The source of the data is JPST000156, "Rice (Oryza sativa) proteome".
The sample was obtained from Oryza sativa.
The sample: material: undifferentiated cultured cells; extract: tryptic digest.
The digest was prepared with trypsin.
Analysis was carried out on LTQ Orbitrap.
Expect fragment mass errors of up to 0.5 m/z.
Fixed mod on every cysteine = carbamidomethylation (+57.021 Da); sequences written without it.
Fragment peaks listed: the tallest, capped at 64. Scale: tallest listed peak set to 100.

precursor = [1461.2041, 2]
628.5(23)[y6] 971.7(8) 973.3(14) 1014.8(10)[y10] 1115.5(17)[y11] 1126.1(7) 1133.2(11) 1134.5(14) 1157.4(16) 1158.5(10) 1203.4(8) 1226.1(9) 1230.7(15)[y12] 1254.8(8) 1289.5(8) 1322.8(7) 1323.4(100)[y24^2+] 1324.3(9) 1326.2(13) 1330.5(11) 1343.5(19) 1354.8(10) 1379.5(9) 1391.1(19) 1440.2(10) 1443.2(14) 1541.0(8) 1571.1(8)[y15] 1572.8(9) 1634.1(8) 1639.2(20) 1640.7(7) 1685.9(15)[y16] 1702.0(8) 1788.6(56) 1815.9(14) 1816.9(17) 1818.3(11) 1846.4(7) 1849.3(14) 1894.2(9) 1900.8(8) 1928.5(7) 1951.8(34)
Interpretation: YIPSNTFSYYDQVLDTAAMLGAVPER
Assignment confidence: 90%
Chemical formula: C132H197N31O42S
Monoisotopic mass: 2920.3953 Da
Error: -0.6 ppm
Intensity explained: 29%
Backbone bonds with an ion: 7 of 25
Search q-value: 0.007
Precursor neutral mass: 2920.394 Da